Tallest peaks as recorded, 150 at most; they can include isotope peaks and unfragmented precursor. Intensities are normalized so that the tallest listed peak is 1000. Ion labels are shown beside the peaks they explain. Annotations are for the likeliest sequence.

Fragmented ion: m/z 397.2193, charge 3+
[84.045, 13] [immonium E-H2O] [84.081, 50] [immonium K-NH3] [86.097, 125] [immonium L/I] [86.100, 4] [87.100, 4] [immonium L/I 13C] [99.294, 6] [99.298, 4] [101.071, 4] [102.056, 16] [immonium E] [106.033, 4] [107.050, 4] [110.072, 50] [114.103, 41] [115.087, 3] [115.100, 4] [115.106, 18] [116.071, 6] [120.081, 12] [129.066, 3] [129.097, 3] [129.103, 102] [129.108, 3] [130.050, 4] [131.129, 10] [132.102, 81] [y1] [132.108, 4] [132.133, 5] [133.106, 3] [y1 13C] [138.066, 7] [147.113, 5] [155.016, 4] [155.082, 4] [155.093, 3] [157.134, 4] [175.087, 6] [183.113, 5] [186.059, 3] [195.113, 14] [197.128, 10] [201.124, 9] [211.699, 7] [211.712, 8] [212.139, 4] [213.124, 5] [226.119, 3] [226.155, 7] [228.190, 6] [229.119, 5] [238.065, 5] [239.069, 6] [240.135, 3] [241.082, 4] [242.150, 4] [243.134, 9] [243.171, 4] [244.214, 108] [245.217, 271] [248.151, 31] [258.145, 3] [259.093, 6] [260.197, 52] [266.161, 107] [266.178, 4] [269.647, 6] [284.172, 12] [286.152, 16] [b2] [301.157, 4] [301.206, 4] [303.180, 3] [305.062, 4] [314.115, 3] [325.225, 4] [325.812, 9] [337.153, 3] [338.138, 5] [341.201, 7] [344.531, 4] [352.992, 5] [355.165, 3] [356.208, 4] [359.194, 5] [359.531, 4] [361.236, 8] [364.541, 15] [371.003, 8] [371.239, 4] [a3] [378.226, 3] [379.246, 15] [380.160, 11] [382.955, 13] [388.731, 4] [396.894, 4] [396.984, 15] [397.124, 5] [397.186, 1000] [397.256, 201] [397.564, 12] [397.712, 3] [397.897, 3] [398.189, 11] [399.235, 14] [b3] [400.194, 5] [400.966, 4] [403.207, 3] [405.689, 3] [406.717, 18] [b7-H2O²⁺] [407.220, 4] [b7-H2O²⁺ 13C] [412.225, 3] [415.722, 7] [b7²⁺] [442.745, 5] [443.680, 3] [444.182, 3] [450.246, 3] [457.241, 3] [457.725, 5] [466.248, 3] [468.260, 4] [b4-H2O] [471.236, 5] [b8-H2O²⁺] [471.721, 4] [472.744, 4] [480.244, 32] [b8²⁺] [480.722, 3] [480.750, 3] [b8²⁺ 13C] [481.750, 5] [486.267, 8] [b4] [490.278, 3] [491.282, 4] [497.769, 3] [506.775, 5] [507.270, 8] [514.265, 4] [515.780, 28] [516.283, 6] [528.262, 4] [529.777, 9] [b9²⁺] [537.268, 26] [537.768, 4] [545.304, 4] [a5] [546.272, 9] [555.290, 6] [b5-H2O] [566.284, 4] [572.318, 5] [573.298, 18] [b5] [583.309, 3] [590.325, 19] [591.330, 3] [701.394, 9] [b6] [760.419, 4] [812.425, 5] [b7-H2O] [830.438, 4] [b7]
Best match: REISSKEEVL [confident]
PTMs: none; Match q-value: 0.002; Order not fixed by the main ion series: R1-E2

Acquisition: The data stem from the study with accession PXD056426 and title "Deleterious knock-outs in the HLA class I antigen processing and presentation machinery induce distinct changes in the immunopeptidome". Sample: Homo sapiens. Experimental condition: strain: HAP1; material: cultured cells; extract: HLA class I immunopeptides (W6/32 immunoprecipitation). The peptides were analyzed without enzymatic digestion. The instrument in this experiment was Q Exactive HF; ions were fragmented by HCD.